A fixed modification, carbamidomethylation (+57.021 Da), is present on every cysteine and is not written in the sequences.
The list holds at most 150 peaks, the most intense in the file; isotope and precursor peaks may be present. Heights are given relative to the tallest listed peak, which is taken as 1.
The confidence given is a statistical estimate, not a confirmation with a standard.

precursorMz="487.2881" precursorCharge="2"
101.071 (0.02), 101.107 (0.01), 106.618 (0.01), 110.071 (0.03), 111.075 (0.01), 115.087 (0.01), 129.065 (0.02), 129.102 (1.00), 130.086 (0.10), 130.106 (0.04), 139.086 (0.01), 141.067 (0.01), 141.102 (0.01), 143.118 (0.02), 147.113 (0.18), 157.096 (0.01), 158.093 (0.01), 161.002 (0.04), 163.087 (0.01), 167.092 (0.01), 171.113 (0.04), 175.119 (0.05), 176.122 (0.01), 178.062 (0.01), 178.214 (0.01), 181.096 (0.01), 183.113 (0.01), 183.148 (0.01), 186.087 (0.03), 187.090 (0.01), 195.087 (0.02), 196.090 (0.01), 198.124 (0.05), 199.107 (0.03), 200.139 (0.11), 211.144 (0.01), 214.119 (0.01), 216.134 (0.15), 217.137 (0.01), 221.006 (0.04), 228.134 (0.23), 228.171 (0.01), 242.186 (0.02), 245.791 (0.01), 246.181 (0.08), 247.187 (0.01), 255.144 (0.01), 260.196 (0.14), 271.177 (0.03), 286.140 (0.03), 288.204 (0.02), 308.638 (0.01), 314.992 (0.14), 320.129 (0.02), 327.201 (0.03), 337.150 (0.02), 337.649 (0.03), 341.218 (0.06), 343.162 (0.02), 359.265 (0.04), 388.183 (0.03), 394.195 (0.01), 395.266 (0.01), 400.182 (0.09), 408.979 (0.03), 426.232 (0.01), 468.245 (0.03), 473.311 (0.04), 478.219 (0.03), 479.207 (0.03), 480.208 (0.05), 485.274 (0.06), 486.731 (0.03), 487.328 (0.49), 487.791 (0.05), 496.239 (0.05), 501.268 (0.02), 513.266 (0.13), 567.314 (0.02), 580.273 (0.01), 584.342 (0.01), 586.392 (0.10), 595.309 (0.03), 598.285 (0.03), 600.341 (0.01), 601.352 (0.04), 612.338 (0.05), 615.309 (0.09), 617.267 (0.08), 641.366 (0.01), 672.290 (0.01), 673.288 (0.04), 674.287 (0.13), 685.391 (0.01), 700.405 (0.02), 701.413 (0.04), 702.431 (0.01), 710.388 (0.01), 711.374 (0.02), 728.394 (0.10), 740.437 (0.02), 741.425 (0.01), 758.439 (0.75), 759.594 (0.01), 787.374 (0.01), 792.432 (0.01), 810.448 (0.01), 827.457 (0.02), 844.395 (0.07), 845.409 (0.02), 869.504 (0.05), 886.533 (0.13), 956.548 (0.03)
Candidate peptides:
- SKGDINLVK (99%)
Molecular formula: C42H76N12O14; Monoisotopic mass: 972.5604 Da; Error: +1.3 ppm; Explained intensity: 53%; Backbone bonds with an ion: 8 of 8; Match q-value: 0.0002; Measured neutral mass: 972.562 Da; Order taken from the database: none
Peak assignments: y1-H2O 129.102; y7 758.439; y1 147.113; b2 216.134; y8 886.533; y1-NH3 130.086; y5 586.392; b7 728.394; b6 615.309; internal GDIN 400.182; y2 246.181; internal INL 341.218; y8-NH3 869.504; b2-H2O 198.124; y6 701.413; y1-H2O M+1 130.106; y3 359.265; y4 473.311; b2-NH3 199.107; internal NLV 327.201; b6-NH3 598.285; b4 388.183; internal GDI 286.140; b5 501.268; b8 827.457; b7-NH3 711.374; internal DIN 343.162; b7-H2O 710.388; y2-H2O 228.171; b3-H2O 255.144; b2 M+1 217.137; imm(K) 101.107

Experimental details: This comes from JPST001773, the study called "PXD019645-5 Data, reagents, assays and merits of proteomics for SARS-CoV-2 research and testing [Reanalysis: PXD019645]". Digest: trypsin. Acquired on Orbitrap Fusion Lumos.